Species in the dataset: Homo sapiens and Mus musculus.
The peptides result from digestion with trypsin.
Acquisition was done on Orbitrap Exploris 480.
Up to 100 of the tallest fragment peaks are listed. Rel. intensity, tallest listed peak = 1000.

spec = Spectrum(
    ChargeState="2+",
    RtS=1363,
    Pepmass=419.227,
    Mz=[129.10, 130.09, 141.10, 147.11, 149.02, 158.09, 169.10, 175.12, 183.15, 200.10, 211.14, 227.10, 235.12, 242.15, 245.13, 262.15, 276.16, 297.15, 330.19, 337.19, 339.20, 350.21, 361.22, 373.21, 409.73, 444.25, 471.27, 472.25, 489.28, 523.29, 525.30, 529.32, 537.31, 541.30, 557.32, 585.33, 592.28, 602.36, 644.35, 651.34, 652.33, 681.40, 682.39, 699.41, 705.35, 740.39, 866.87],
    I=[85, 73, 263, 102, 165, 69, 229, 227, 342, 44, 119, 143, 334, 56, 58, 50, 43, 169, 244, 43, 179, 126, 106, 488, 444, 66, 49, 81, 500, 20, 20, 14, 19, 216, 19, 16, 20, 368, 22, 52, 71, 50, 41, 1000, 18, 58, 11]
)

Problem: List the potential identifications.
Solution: PAQPAPEK, firm, 99%

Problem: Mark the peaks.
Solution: 373.21 is y3, 141.10 is a2, 169.10 is b2, 541.30 is y5, 297.15 is b3, 147.11 is y1, 129.10 is y1-H2O, 130.09 is y1-NH3, 652.33 is y6-NH3, 444.25 is y4, 740.39 is y7, 651.34 is y6-H2O, 262.15 is y5-H2O 2+, 276.16 is y2, 523.29 is y5-H2O

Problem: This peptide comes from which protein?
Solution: Splicing factor 3A subunit 2 (SF3A2, Q15428, Homo sapiens), residues 94 to 101; number of other genes with the same peptide: 1.